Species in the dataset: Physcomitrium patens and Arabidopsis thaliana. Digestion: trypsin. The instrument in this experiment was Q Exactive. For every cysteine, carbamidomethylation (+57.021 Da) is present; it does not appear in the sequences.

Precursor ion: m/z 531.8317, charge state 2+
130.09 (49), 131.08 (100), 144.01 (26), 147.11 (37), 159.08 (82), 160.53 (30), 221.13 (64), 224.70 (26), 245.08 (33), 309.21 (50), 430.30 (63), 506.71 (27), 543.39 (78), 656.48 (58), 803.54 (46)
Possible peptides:
1. SATFLLGLLK | 99%
Modified residues: none
Molecular formula: C51H87N11O13
Calculated monoisotopic mass: 1061.6485 Da
Precursor mass error: +0.3 ppm
Matched intensity: 67%
Bond coverage: 6 of 9
Stretches of unproven order: S1-A2, G7-L9
Interpreted peaks: 131.08 [a2+], 159.08 [b2+], 543.39 [y5+], 430.30 [y4+], 656.48 [y6+], 130.09 [y1-NH3+], 803.54 [y7+], 147.11 [y1+]